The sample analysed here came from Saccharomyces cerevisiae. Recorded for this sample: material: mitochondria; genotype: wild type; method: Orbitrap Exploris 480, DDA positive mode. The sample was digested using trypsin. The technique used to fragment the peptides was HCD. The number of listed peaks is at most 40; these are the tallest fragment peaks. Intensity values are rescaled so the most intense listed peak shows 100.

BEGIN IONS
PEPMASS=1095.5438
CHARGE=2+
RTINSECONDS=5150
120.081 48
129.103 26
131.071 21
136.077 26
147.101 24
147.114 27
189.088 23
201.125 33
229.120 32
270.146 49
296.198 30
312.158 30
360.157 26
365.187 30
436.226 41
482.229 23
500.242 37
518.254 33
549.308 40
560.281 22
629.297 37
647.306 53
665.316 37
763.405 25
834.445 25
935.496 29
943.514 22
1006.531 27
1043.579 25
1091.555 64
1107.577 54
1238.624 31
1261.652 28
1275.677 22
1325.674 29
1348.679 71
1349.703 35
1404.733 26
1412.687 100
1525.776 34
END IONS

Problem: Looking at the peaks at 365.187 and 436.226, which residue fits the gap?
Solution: The gap is 71.039, which matches alanine (A), residue mass 71.037.

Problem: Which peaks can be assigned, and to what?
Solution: 147.114 = y1 +K; 365.187 = y3 +M[+15.9949]A; 436.226 = y4 +A; 549.308 = y5 +L; 763.405 = y7 +DV; 834.445 = y8 +A; 935.496 = y9 +T; 1006.531 = y10 +A; 1107.577 = y11 +T; 1238.624 = y12 +M; 1325.674 = y13 +S; 1412.687 = y14 +S; 1525.776 = y15 +I; 189.088 = b2 +ST; 518.254 = b5 +VET; 665.316 = b6 +F; 129.103 = y1-H2O; 201.125 = y2-NH3; 1043.579 = y11-CH4SO; 1261.652 = y13-CH4SO; 1348.679 = y14-CH4SO; 270.146 = b3-H2O; 500.242 = b5-H2O; 647.306 = b6-H2O; 229.120 = int(VE); 120.081 = imm. F

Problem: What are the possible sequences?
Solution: STVETFISSMTATADVLAM[+15.9949]AK, probability 0.99

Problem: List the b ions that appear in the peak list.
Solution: b2, b5 and b6.